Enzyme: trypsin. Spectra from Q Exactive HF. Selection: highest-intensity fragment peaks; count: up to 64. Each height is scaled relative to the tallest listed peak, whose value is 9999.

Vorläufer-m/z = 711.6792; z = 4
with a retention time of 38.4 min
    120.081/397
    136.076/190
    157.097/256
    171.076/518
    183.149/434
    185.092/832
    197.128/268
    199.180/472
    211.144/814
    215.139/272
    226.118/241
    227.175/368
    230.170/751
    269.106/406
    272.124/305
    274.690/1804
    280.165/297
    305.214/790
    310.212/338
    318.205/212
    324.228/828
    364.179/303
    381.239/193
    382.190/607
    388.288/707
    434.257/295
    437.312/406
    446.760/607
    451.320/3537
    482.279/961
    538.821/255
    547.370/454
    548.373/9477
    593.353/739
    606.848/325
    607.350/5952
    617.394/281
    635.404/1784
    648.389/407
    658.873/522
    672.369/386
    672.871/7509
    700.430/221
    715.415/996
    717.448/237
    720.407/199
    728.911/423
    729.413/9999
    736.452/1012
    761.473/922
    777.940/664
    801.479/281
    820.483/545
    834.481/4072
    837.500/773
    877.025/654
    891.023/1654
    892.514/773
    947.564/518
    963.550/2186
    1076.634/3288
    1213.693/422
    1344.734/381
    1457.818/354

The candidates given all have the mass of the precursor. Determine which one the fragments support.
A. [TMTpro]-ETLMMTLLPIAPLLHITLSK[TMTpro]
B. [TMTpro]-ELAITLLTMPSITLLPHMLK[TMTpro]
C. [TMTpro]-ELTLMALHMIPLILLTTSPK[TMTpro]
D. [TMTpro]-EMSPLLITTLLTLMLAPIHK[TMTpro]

Selected: C, [TMTpro]-ELTLMALHMIPLILLTTSPK[TMTpro]. b and y ions with a match: 3 for A, 2 for B, 23 for C and 2 for D.

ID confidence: high, 99%
Peak labels: SP-CO internal 157.097 | IP-CO internal 183.149 | SP internal 185.092 | LT-H2O internal 197.128 | LI-CO internal 199.180 | IP internal 211.144 | LT internal 215.139 | LI internal 227.175 | HM internal 269.106 | y2(2+) 274.690 | whole tag 305.214 | y3(2+) 318.205 | IPL internal 324.228 | LHM internal 382.190 | b1 434.257 | IPLI internal 437.312 | y1 451.320 | y2 548.373 | b8(2+) 607.350 | y3-H2O 617.394 | y3 635.404 | b3 648.389 | b9(2+) 672.871 | b10-H2O(2+) 720.407 | b10(2+) 729.413 | y4 736.452 | b4 761.473 | b11(2+) 777.940 | b12(2+) 834.481 | y5 837.500 | b13(2+) 891.023 | b5 892.514 | b14(2+) 947.564 | b6 963.550 | b7 1076.634 | b8 1213.693 | b9 1344.734 | b10 1457.818